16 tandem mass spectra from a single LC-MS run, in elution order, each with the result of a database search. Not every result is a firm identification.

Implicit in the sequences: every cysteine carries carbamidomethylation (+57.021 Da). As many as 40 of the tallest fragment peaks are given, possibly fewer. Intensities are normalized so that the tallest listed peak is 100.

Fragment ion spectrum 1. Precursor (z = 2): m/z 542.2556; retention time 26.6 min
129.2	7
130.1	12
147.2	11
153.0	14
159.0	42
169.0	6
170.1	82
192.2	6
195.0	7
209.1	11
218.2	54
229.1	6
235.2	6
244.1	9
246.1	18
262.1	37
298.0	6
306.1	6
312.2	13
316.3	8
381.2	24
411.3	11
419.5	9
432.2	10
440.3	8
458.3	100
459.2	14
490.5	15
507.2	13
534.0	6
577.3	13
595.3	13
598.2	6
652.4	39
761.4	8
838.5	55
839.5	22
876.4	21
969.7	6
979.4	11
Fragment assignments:
y(1) +K 147.2
y(2) +D 262.1
y(4) +PV 458.3
y(5) +H 595.3
y(5)(2+) 298.0
y(6) +G 652.4
y(7) +W 838.5
b(2) +NM 246.1
b(3) +W 432.2
y(1)-H2O 129.2
y(1)-NH3 130.1
y(2)-H2O 244.1
y(4)-H2O 440.3
y(5)-H2O 577.3
b(2)-NH3 229.1
a(2) 218.2
a(5) 598.2
imm(W) 159.0
y(4) iso1 459.2
y(7) iso1 839.5
Best candidate: NMWGHPVDK (confidence 99%)
Error: -0.1 ppm
Backbone bonds with an ion: 6 of 8
Observed mass: 1082.497 Da

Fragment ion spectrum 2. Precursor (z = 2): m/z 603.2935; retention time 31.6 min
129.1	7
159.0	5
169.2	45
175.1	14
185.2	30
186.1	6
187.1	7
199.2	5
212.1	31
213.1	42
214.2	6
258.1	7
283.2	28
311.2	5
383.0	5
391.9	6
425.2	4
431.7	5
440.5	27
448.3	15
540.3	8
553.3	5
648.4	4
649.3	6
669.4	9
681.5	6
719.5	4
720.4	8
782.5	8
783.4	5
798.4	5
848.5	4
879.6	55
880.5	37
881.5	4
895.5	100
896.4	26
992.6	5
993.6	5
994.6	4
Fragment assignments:
y(1) +R 175.1
y(4) +YTT 540.3
y(5) +E 669.4
y(6) +E 798.4
y(7) +P 895.5
y(7)(2+) 448.3
b(3) +GGP 212.1
b(4) +V 311.2
y(2)-H2O 258.1
b(7)-H2O 648.4
b(7)-NH3 649.3
a(4) 283.2
y(7) iso1 896.4
Best candidate: GGPVPEEYTTR (confidence 99%)
Error: +0.0 ppm
Backbone bonds with an ion: 6 of 10
Observed mass: 1204.572 Da

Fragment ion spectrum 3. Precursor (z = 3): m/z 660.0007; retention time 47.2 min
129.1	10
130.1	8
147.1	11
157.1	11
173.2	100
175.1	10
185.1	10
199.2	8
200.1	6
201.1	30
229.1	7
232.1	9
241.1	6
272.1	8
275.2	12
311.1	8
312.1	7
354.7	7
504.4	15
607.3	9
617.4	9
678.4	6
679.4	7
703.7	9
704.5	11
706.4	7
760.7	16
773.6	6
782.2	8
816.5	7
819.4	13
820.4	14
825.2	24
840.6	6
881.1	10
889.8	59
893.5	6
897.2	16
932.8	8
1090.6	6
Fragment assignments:
y(1) +K 147.1
y(3) +GA 275.2
y(5) +TQ 504.4
y(6) +I 617.4
y(8) +FE 893.5
y(12)(2+) 703.7
y(13)(2+) +N 760.7
y(14)(2+) +E 825.2
y(15)(2+) +E 889.8
b(2) +SL 201.1
b(15)(2+) 881.1
y(1)-H2O 129.1
a(2) 173.2
Best candidate: SLEENQRVEFEITQGAK (confidence 99%)
Error: -0.0 ppm
Backbone bonds with an ion: 10 of 16
Observed mass: 1976.980 Da

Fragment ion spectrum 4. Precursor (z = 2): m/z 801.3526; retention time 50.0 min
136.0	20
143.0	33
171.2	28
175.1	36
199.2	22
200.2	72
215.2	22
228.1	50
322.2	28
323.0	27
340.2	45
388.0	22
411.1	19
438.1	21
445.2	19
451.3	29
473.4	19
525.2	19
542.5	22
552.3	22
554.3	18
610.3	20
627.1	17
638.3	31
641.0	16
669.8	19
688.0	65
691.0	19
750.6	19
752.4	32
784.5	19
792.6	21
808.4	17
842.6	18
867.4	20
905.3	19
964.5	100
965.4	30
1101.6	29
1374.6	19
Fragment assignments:
y(1) +R 175.1
y(2) +F 322.2
y(3) +E 451.3
y(5) +WD 752.4
y(6) +D 867.4
y(7) +P 964.5
y(8) +H 1101.6
y(11) +SGE 1374.6
y(11)(2+) 688.0
b(2) +NI 228.1
b(6) 638.3
b(11)(2+) 641.0
y(8)-H2O(2+) 542.5
a(2) 200.2
a(6) 610.3
precursor-H2O(2+) 792.6
y(7) iso1 965.4
Best candidate: NISGEHPDWDEFR (confidence 99%)
Error: +0.0 ppm
Backbone bonds with an ion: 8 of 12
Observed mass: 1600.691 Da

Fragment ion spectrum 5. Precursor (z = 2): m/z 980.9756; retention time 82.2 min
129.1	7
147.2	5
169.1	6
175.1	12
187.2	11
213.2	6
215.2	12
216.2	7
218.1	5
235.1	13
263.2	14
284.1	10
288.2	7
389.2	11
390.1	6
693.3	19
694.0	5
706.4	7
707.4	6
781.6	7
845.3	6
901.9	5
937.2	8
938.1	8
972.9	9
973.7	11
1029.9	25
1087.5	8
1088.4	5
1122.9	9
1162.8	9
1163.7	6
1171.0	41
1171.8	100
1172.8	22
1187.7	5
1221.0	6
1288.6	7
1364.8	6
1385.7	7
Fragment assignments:
y(1) +K 147.2
y(2) +A 218.1
y(6) 706.4
y(12)(2+) 693.3
b(2) +DF 263.2
y(1)-H2O 129.1
a(2) 235.1
precursor-NH3(2+) 972.9
Best candidate: DFVNTPPSHLFPDEFAK (confidence 90%)
Error: -0.0 ppm
Backbone bonds with an ion: 5 of 16
Observed mass: 1959.937 Da

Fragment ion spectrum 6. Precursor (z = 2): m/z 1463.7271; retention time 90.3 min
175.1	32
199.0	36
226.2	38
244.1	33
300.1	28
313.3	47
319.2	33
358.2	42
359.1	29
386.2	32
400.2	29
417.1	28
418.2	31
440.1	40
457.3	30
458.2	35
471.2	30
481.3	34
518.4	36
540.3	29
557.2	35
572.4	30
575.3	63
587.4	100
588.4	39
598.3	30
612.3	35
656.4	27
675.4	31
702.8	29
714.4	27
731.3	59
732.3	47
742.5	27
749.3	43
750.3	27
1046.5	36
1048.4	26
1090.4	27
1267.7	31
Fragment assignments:
y(5) 587.4
y(11) 1267.7
b(7) 749.3
b(7)-H2O 731.3
y(5) iso1 588.4
b(7) iso1 750.3
Best candidate: EYAGDNVPQSSVVIAEPHALFDPTELK (confidence 60%)
Observed mass: 2925.440 Da

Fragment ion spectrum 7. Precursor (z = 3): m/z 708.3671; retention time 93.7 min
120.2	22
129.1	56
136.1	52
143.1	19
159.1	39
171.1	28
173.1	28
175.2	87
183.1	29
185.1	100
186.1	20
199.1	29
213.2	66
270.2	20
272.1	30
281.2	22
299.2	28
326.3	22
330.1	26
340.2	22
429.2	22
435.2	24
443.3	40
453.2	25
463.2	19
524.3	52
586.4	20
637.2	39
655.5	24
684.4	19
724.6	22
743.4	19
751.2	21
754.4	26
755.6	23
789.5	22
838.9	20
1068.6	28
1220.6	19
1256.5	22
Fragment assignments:
y(1) +R 175.2
y(3) +YD 453.2
y(4) +A 524.3
y(5) +I 637.2
y(10) 1068.6
y(12) +ST 1256.5
b(2) +VL 213.2
b(3) +L 326.3
b(6) +VDD 655.5
b(7) +V 754.4
y(2)-H2O 272.1
y(3)-H2O 435.2
a(2) 185.1
imm(Y) 136.1
Best candidate: VLLVDDVISTGGSTEIAYDR (confidence 99%)
Error: +0.0 ppm
Backbone bonds with an ion: 10 of 19
Observed mass: 2122.079 Da

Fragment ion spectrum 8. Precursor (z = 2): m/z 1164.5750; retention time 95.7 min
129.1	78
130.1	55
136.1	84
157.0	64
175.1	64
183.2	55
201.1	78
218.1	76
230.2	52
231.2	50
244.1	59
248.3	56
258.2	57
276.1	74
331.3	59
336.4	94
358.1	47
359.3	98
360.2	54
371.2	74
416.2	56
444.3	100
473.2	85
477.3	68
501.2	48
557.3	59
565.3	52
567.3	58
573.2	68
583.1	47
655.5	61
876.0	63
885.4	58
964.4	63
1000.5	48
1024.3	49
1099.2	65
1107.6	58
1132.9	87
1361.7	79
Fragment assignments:
y(2) +AK 218.1
y(3) +L 331.3
y(4) +L 444.3
y(8) 885.4
y(9) +D 1000.5
y(12) +PTY 1361.7
b(2) +QF 276.1
y(1)-H2O 129.1
b(2)-H2O 258.2
b(4)-NH3 473.2
a(2) 248.3
imm(Y) 136.1
Best candidate: QFTLM(ox)TNDPTYDEQLALLAK (confidence 90%)
Error: -0.0 ppm
Backbone bonds with an ion: 7 of 19
Observed mass: 2327.135 Da

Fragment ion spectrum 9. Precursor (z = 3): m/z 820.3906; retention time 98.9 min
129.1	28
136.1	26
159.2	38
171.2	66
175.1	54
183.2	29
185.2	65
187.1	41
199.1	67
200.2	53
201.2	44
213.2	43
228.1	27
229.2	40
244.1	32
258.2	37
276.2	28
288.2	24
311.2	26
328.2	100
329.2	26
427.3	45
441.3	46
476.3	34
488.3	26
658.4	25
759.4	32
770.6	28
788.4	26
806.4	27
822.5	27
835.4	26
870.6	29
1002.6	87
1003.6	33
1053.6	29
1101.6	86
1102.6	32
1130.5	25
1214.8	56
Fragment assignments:
y(2) +EK 276.2
y(7) 806.4
y(21)(2+) 1101.6
b(2) +AW 258.2
b(5)(2+) +SDD 288.2
b(11) 1214.8
y(1)-H2O 129.1
y(4)-NH3 488.3
y(7)-H2O 788.4
imm(W) 159.2
Best candidate: AWSDDIVVLTNGPDGLDDAQTEK (confidence 90%)
Error: -0.0 ppm
Backbone bonds with an ion: 5 of 22
Observed mass: 2458.150 Da

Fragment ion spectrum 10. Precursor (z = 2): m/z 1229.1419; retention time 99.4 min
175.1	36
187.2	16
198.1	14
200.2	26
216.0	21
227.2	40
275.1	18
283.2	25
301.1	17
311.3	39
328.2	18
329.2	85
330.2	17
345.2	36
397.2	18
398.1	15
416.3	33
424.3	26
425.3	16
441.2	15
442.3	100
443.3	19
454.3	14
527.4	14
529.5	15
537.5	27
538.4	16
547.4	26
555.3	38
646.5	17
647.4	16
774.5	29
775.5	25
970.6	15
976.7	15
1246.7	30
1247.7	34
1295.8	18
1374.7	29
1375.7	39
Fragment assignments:
y(1) +R 175.1
y(3) +AV 345.2
y(4) +A 416.3
y(5) +M 547.4
y(6) +V 646.5
y(7) +Q 774.5
y(12) 1246.7
y(14) +GA 1374.7
b(2) +NT 216.0
b(3) +I 329.2
b(4) +L 442.3
b(5) +I 555.3
b(9) 970.6
y(3)-NH3 328.2
b(2)-H2O 198.1
b(3)-H2O 311.3
b(4)-H2O 424.3
a(3) 301.1
a(5) 527.4
b(4) iso1 443.3
Best candidate: NTILILTSNLGAGGNEDQVMAAVR (confidence 99%)
Error: -0.0 ppm
Backbone bonds with an ion: 13 of 23
Observed mass: 2456.269 Da

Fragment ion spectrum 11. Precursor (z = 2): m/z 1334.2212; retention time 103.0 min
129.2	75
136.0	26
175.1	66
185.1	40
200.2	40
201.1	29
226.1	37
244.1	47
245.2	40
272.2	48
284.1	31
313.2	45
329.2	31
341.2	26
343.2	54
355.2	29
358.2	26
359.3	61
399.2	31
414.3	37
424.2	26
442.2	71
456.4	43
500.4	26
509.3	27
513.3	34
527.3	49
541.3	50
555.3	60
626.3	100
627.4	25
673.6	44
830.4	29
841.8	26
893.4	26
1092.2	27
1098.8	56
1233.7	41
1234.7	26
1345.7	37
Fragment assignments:
y(1) +R 175.1
y(3) +AL 359.3
y(8) 830.4
y(13) 1345.7
y(13)(2+) 673.6
b(3) +AAE 272.2
b(4) +A 343.2
b(5) +V 442.2
b(6) +L 555.3
b(7) +A 626.3
y(3)-H2O 341.2
b(5)-H2O 424.2
a(3) 244.1
a(5) 414.3
a(6) 527.3
b(7) iso1 627.4
Best candidate: AAEAVLAILDEPEPPAHLVLGSDALR (confidence 90%)
Error: -0.0 ppm
Backbone bonds with an ion: 9 of 25
Observed mass: 2666.428 Da

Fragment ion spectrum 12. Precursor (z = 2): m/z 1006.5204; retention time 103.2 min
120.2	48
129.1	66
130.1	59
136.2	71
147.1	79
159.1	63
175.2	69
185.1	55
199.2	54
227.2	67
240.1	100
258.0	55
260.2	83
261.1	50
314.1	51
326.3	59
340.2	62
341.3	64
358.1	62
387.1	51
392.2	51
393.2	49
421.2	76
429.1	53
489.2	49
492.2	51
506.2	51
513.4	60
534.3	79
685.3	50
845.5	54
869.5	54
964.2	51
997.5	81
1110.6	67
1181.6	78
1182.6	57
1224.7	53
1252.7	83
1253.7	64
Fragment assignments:
y(1) +K 147.1
y(2) +L 260.2
y(7) 845.5
b(5) 534.3
y(1)-H2O 129.1
b(4)-H2O 387.1
precursor-H2O(2+) 997.5
imm(F) 120.2
Best candidate: AAFDELAAAGLHLEDLDLK (confidence 60%)
Observed mass: 2011.026 Da

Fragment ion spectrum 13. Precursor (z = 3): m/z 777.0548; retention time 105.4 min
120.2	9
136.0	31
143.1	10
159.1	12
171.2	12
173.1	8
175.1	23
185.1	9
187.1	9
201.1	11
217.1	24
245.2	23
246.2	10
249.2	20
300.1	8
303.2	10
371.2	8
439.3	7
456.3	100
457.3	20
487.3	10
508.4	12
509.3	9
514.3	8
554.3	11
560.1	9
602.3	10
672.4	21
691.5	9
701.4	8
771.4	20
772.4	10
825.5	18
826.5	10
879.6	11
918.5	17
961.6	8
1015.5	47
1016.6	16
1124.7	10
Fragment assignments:
y(1) +R 175.1
y(4) +PAL 456.3
y(6) +TD 672.4
y(7) +V 771.4
y(8) +F 918.5
y(9) +P 1015.5
y(9)(2+) 508.4
y(4)-NH3 439.3
y(5)-NH3 554.3
a(2) 249.2
imm(F) 120.2
imm(Y) 136.0
imm(W) 159.1
y(4) iso1 457.3
y(7) iso1 772.4
y(9) iso1 1016.6
Best candidate: LYSWAEASSFATPFVTDPALR (confidence 90%)
Error: -0.0 ppm
Backbone bonds with an ion: 6 of 20
Observed mass: 2328.143 Da

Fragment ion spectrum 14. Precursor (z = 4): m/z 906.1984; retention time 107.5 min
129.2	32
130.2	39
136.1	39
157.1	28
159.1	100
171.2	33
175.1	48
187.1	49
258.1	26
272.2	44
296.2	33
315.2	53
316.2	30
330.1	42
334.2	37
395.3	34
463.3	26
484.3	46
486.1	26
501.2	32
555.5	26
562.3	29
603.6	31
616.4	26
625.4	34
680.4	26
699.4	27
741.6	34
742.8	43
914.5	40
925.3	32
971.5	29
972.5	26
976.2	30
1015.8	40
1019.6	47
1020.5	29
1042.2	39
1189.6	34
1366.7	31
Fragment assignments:
y(3) +PAK 315.2
y(4) +W 501.2
y(5) +D 616.4
y(8) +EIL 971.5
y(8)(2+) 486.1
b(3) +ASH 296.2
b(4) +V 395.3
b(10)(2+) 555.5
y(1)-H2O 129.2
y(4)-NH3 484.3
Best candidate: ASHVIETWANVLDLLERDPMECAEILDWPAK (confidence 90%)
Error: +0.0 ppm
Backbone bonds with an ion: 7 of 30
Observed mass: 3620.764 Da

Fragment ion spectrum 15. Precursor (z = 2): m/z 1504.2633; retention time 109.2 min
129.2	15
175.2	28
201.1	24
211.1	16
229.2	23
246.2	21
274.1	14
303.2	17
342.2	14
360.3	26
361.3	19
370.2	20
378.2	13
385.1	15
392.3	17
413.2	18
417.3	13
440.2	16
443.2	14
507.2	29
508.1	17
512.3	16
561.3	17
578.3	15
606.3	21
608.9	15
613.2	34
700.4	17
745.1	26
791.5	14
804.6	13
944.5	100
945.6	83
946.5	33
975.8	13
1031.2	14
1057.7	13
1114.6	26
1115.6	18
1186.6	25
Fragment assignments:
y(1) +R 175.2
y(2) +A 246.2
y(3) +G 303.2
y(4) +G 360.3
y(7) +GPV 613.2
y(8) +S 700.4
y(10) +PF 944.5
y(11) +L 1057.7
y(12) +G 1114.6
b(2) +DL 229.2
b(3) +Y 392.3
b(4) +D 507.2
b(5) +V 606.3
y(4)-H2O 342.2
b(2)-H2O 211.1
a(2) 201.1
a(5) 578.3
y(12) iso1 1115.6
Best candidate: DLYDVLAINAASM(ox)STQLAGLPFSGPVGGAR (confidence 90%)
Error: -0.0 ppm
Backbone bonds with an ion: 13 of 29
Observed mass: 3006.512 Da

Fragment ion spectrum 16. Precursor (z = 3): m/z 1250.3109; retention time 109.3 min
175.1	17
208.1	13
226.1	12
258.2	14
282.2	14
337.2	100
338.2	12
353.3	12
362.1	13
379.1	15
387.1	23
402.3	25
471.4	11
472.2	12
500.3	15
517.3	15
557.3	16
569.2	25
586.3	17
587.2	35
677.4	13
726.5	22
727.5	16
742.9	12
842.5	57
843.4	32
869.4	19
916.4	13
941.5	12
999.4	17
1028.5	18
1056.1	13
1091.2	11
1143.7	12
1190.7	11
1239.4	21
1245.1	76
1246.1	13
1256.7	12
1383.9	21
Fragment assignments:
y(1) +R 175.1
y(3) +VQ 402.3
y(4) +D 517.3
y(7) +PVE 842.5
y(8) +V 941.5
y(8)(2+) 471.4
y(9) +S 1028.5
y(10) +D 1143.7
y(11) +L 1256.7
y(18)(2+) 999.4
y(20)(2+) +AI 1091.2
b(2) +QP 226.1
b(10)(2+) 557.3
b(2)-H2O 208.1
b(3)-NH3 337.2
b(5)-H2O 586.3
b(5)-NH3 587.2
b(4)-NH3 or y(4)-NH3 500.3
y(7) iso1 843.4
Best candidate: QPQYSPLAVEEQVVAIFLGTQGHLDSVPVEDVQR (confidence 90%)
Error: +0.0 ppm
Backbone bonds with an ion: 12 of 33
Observed mass: 3747.911 Da

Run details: Sample species: Mycolicibacterium smegmatis. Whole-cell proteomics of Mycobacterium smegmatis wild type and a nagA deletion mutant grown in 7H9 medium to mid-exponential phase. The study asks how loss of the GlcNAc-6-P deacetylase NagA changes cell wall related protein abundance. Sample details: material: whole cells; medium: Middlebrook 7H9; time: mid-exponential phase (OD600 0.8); genotype: wild type. Cleaved with trypsin. Analysis was carried out on Orbitrap Fusion. Fragment tolerance: 0.5 m/z.